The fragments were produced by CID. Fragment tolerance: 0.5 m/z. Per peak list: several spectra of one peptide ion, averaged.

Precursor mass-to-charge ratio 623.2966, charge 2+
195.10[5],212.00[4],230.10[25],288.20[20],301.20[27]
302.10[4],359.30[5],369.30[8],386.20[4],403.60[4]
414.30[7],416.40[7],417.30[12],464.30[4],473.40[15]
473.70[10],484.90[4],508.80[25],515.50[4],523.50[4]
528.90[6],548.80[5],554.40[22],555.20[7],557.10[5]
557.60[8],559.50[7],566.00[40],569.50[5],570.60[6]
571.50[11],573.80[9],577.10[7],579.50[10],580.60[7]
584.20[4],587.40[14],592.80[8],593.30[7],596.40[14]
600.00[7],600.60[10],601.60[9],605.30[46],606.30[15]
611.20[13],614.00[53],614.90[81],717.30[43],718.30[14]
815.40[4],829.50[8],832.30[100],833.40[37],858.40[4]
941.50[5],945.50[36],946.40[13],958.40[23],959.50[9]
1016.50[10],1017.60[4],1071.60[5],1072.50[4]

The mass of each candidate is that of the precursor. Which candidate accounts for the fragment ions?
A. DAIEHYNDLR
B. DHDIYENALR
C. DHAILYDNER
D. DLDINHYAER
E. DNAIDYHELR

Option E: DNAIDYHELR.

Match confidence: high, 99%
Peak annotations: 288.20 y2 | 417.30 y3 | 554.40 y4 | 717.30 y5 | 359.30 y5++ | 832.30 y6 | 945.50 y7 | 473.40 y7++ | 1016.50 y8 | 508.80 y8++ | 566.00 y9++ | 230.10 b2 | 301.20 b3 | 414.30 b4 | 829.50 b7 | 958.40 b8 | 1071.60 b9 | 815.40 y6-NH3 | 464.30 y7-H2O++ | 212.00 b2-H2O | 941.50 b8-NH3 | 386.20 a4 | 614.00 parent-H2O++ | 718.30 y5 iso1 | 833.40 y6 iso1 | 946.40 y7 iso1 | 959.50 b8 iso1 | 1017.60 y8 iso1